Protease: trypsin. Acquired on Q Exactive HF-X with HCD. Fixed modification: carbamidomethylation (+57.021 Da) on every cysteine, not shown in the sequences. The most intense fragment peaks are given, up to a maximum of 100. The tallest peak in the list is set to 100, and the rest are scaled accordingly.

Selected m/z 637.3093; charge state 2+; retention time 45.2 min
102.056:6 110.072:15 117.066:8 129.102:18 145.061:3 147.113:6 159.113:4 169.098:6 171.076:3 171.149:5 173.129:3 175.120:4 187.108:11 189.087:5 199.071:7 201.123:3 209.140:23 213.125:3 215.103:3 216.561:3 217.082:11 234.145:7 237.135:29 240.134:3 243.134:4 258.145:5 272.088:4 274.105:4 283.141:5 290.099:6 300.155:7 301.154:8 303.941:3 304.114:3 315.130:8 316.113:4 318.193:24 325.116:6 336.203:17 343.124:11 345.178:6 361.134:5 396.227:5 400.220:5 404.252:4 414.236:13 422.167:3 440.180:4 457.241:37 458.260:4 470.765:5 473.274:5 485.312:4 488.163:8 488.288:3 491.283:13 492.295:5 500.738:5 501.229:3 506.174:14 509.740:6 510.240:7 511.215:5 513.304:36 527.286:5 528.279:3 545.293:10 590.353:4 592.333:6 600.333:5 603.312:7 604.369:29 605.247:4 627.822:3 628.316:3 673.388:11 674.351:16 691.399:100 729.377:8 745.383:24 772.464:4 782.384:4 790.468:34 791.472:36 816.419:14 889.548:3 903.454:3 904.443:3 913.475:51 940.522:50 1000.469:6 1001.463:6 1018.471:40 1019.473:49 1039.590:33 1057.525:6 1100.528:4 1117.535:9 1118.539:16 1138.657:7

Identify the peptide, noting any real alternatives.
ESGSPAAADRAEL (0.90)

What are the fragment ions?
| m/z | ion |
|---|---|
| 102.056 | a1 |
| 189.087 | a2 |
| 199.071 | b2-H2O |
| 217.082 | b2 |
| 243.134 | y2-H2O |
| 274.105 | b3 |
| 343.124 | b4-H2O |
| 361.134 | b4 |
| 440.180 | b5-H2O |
| 457.241 | y9^2+ |
| 488.288 | y4 |
| 511.215 | b6-H2O |
| 603.312 | y5 |
| 674.351 | y6 |
| 745.383 | y7 |
| 816.419 | y8 |
| 913.475 | y9 |
| 1057.525 | y11 |

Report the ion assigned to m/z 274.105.
The peak at m/z 274.105 is the ion b3, which here means the first 3 residues (ESG), charge 1+.